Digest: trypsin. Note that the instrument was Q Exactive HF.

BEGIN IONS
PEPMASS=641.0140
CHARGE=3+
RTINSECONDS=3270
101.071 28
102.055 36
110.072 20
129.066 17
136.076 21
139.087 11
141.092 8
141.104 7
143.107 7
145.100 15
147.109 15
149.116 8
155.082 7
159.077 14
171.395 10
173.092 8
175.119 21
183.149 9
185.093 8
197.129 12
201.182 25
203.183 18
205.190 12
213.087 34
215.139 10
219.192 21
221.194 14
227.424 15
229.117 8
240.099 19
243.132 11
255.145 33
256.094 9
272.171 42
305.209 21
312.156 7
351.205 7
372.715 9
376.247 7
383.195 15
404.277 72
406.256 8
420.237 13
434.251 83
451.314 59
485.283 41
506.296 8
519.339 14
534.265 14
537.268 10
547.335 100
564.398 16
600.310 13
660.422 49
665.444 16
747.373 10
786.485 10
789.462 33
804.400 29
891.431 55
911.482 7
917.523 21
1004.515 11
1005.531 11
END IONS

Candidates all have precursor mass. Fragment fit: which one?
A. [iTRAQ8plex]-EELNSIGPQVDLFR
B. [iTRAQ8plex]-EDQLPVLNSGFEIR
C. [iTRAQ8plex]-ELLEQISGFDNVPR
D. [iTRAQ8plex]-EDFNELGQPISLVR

Best fit: C
Matches (b and y ions) = 2 for A, 2 for B, 13 for C and 2 for D.

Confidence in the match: 99%
Peak identities:
101.07 → Imm-Q
102.06 → Imm-E
175.12 → y1+
197.13 → VP internal
215.14 → LE-CO internal
243.13 → LE internal
255.15 → y2-NH3+
272.17 → y2+
406.26 → a1+
434.25 → b1+
485.28 → y4+
519.34 → a2+
547.34 → b2+
600.31 → y5+
660.42 → b3+
747.37 → y6+
789.46 → b4+
804.40 → y7+
891.43 → y8+
917.52 → b5+
1004.52 → y9+